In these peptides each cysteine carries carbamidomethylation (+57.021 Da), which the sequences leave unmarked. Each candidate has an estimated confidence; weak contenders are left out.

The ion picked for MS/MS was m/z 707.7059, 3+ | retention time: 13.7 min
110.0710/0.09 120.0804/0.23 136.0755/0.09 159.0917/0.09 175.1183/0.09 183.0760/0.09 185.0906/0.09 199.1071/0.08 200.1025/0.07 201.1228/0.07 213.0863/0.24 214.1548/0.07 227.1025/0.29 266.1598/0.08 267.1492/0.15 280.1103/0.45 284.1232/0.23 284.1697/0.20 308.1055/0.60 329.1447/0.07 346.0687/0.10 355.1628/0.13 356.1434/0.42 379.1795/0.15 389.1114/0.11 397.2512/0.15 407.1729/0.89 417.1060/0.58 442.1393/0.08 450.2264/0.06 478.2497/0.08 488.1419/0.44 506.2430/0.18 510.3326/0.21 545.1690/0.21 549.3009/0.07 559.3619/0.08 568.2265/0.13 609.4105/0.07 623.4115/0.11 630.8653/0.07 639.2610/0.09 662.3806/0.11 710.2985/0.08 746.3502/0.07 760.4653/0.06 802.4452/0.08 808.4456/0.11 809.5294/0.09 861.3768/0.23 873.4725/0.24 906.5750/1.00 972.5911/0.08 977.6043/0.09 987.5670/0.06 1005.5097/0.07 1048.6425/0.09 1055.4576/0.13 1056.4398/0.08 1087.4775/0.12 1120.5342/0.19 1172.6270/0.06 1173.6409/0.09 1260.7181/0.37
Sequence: CFVVPEEPDAAPSLVLIHK, confident
PTMs: only the fixed ones | Monoisotopic mass: 2120.0976 Da | Precursor error: -0.8 ppm | Bonds covered: 12 of 18 | Measured neutral mass: 2120.096 Da | Order not fixed by the main ion series: C1-F2, P5-E7, P8-D9, S13-L14, H18-K19
Ion assignments: Imm-H (110.0710); Imm-F (120.0804); int(PS) (185.0906); int(PE-CO) (199.1071); int(SL) (201.1228); int(PD) (213.0863); int(PE) (227.1025); y2-H2O (266.1598); y2-NH3 (267.1492); a2 (280.1103); int(PDA) (284.1232); y2 (284.1697); b2 (308.1055); int(PEE) (356.1434); a3 (379.1795); y3 (397.2512); b3 (407.1729); b4 (506.2430); y4 (510.3326); y5 (609.4105); int(PSLVLI) (623.4115); y12 2+ (630.8653); int(PEEPDA) (639.2610); y15 2+ (808.4456); y7 (809.5294); b7 (861.3768); y8 (906.5750); y9 (977.6043); y10 (1048.6425); b9-H2O (1055.4576); y12 (1260.7181)

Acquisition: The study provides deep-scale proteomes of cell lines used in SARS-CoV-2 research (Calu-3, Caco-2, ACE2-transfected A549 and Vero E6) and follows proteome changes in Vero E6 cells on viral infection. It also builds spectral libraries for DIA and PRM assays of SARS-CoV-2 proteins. Digestion enzyme: trypsin. Note that the instrument was Orbitrap Fusion Lumos.